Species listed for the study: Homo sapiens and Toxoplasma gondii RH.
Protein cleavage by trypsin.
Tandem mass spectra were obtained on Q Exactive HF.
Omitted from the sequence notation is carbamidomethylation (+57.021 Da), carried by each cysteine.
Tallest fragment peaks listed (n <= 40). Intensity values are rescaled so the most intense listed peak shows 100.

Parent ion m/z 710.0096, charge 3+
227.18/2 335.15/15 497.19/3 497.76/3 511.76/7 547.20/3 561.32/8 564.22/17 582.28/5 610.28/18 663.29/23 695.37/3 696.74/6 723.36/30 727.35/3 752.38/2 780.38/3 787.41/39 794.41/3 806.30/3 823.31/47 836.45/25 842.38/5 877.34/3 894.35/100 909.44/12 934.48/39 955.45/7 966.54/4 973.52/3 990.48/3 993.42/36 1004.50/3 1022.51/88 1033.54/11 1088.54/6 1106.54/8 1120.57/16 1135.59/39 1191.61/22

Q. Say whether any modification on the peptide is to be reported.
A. No reportable modification.

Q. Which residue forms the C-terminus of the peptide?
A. Residue: arginine (R).

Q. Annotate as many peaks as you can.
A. 335.15 (y2), 497.19 (b4), 511.76 (b9²⁺), 547.20 (y4-NH3), 564.22 (y4), 582.28 (a5), 610.28 (b5), 663.29 (y5), 695.37 (a6), 723.36 (b6), 806.30 (y6-NH3), 823.31 (y6), 836.45 (b7), 877.34 (y7-NH3), 894.35 (y7), 993.42 (y8), 1004.50 (b9-H2O), 1022.51 (b9), 1135.59 (b10)

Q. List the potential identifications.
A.
1) AQCHLILGELVACVNDCR | 0.99
Probable second peptide in the scan: LLASVFPEPAAFR [z=2] - 227.18 (b2), 561.32 (y5), 787.41 (y7), 934.48 (y8), 1033.54 (y9), 1120.57 (y10)